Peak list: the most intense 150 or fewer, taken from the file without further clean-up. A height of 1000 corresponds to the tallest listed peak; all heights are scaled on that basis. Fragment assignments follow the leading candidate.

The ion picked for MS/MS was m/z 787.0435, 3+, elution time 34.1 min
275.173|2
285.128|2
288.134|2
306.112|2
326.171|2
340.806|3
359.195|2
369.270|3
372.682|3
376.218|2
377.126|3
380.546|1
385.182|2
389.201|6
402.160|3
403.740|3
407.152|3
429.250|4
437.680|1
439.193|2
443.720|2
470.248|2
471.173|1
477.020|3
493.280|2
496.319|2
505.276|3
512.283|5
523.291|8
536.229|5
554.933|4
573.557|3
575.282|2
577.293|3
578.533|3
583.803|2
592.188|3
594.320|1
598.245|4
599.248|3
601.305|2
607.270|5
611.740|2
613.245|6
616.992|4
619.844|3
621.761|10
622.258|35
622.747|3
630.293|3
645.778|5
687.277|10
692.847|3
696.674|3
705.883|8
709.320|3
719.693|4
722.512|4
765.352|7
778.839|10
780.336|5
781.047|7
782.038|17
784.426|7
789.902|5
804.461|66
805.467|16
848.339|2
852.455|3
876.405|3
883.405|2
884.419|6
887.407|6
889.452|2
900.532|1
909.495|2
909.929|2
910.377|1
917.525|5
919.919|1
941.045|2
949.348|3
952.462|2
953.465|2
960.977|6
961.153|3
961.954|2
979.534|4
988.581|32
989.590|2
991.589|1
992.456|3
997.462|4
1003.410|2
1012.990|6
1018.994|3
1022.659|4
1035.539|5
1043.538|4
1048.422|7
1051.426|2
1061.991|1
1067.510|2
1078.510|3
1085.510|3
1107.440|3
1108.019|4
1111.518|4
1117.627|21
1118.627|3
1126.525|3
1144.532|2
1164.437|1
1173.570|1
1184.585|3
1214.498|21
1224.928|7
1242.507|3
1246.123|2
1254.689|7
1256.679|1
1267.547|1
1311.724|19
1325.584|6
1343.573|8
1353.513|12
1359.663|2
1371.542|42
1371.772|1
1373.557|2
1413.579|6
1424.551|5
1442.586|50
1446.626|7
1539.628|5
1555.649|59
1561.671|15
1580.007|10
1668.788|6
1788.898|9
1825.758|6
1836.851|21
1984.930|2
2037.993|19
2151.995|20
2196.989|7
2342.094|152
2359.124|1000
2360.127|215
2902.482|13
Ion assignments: 275.173 -> y2 +QK | 376.218 -> y3 +T | 523.291 -> y4 +F | 594.320 -> y5 +A | 804.461 -> y7 +PL | 988.581 -> y9 +AL | 1117.627 -> y10 +E | 1254.689 -> y11 +H | 1311.724 -> y12 +G | 705.883 -> y13++ +V | 1788.898 -> y16 +SC[+57.0215]M | 1018.994 -> y18++ +TF | 949.348 -> b8 | 1048.422 -> b9 +V | 1242.507 -> b11 +GH | 621.761 -> b11++ | 1371.542 -> b12 +E | 1442.586 -> b13 +A | 1555.649 -> b14 +L | 883.405 -> b16++ +PL | 1836.851 -> b17 +A | 992.456 -> b18++ +F | 359.195 -> y3-NH3 | 505.276 -> y4-H2O | 577.293 -> y5-NH3 | 900.532 -> y8-NH3 | 1078.510 -> y19-H2O++ | 306.112 -> b3-NH3 | 407.152 -> b4-NH3 | 613.245 -> b11-NH3++ | 1353.513 -> b12-H2O | 1424.551 -> b13-H2O | 909.929 -> b17-H2O++ | 781.047 -> precursor-H2O+++ | 2359.124 -> precursor | 429.250 -> internal PLAF | 805.467 -> y7 iso1 | 989.590 -> y9 iso1 | 1118.627 -> y10 iso1 | 2360.127 -> precursor iso1
Leading candidate: KGDTFSC[+57.0215]MVGHEALPLAFTQK and a sodium ion in place of a proton (+21.982 Da), position not fixed by the fragments
Probability correct: 40%
Other contenders: none in contention
Measured neutral mass: 2358.109 Da

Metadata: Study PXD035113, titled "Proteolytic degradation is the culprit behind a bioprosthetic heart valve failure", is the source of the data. Material from Homo sapiens was analysed. The proteins had been digested by trypsin. The instrument used was maXis.